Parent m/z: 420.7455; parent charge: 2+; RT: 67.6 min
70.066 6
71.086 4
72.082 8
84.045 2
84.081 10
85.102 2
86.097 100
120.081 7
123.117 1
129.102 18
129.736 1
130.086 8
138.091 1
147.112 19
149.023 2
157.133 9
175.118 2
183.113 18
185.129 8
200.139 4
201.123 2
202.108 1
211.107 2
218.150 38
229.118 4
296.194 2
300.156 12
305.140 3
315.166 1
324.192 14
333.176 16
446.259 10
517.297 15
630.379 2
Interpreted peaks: y1 +K (147.11), y2 +A (218.15), y3 +D (333.18), y4 +L (446.26), y5 +A (517.30), y6 +L (630.38), b2 +[-17.0265]-QV (211.11), b3 +L (324.19), y1-H2O (129.10), y1-NH3 (130.09), y2-H2O (200.14), y2-NH3 (201.12), y3-H2O (315.17), a1 (84.05), a2 (183.11), a3 (296.19), LA-CO internal (157.13), LA internal (185.13), LD internal (229.12), ALD internal (300.16), immonium V (72.08), immonium K-NH3 (84.08), immonium L/I (86.10)
Candidate peptides:
1. [-17.0265]-QVLALDAK [99%]
PTMs: cyclisation to pyroglutamate on the N-terminus; Formula: C38H65N9O12; Calculated monoisotopic mass: 839.4753 Da; Bonds covered: 6 of 7; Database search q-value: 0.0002; Protein match: Succinate--CoA ligase [ADP-forming] subunit beta (sucC, N0BB48); Position in protein: 207-214; Precursor neutral mass: 839.476 Da; Order not fixed by the main ion series: Q1-V2

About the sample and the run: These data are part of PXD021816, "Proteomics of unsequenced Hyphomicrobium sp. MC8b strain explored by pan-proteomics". The biological material was derived from Hyphomicrobium sp. MC8b. Recorded for this sample: strain: MC8b; material: cells; medium: mineral minimal medium; time: exponential phase; genome: PRJEB40967. Proteins were digested with trypsin. Mass spectrometer: Q Exactive HF.